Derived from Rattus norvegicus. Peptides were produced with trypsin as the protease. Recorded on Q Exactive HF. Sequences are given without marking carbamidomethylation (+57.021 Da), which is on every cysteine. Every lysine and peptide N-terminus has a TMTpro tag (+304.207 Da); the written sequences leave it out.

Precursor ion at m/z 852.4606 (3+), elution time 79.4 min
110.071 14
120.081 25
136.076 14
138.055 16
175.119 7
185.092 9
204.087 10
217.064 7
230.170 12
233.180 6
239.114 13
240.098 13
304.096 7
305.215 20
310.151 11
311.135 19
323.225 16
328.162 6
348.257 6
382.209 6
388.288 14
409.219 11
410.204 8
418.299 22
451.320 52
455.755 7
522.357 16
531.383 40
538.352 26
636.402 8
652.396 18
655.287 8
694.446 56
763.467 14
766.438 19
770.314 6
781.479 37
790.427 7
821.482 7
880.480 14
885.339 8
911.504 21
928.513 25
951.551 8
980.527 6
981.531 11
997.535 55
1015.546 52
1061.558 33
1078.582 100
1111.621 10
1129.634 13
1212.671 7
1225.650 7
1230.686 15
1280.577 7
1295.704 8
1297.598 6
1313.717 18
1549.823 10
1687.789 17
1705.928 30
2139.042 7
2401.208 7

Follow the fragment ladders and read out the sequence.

The precursor sits at m/z 852.4606 with charge 3+, so the neutral mass is 2554.360 Da.

y ions: C-terminus first, starting mass water plus a proton (19.018):
y1 451.320: +432.302 = K(+304.21)
y2 538.352: +87.032 = S
y3 652.396: +114.044 = N
y4 766.438: +114.042 = N
y5 880.480: +114.042 = N
y6 981.531: +101.051 = T
y7 1078.582: +97.051 = P
y8 1225.650: +147.068 = F
Remaining mass between the last y ion and MH+: 1329.72 = an unresolved gap

Start at 1.007 (a proton) and follow the b series from the N-terminus:
b1 418.299: +417.292 = L/I with the terminal +304.21
b2 531.383: +113.084 = L/I
b3 694.446: +163.063 = Y
b4 781.479: +87.033 = S
b5 928.513: +147.034 = M(+15.99)
b6 1015.546: +87.033 = S

The complement of y 1225.650 lies 315.18 from b 1015.546: an unresolved gap

That gives LLYSM[+15.9949]S(315.18 Da)FPTNNNSK; these steps do not settle the rest. L = Leu or Ile.

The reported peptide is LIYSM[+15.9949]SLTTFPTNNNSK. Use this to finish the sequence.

315.18 Da is LTT, whose residues add up to 315.179.
Peptide mass: 2554.360 Da (calculated).

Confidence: secure
Fragment matches:
m/z 451.320: y1+
m/z 538.352: y2+
m/z 652.396: y3+
m/z 766.438: y4+
m/z 880.480: y5+
m/z 981.531: y6+
m/z 1078.582: y7+
m/z 1225.650: y8+
m/z 418.299: b1+
m/z 531.383: b2+
m/z 694.446: b3+
m/z 781.479: b4+
m/z 928.513: b5+
m/z 1015.546: b6+
m/z 1061.558: y7-NH3+
m/z 763.467: b4-H2O+
m/z 951.551: b6-CH4SO+
m/z 997.535: b6-H2O+
m/z 120.081: immonium F
m/z 136.076: immonium Y
m/z 305.215: cleaved tag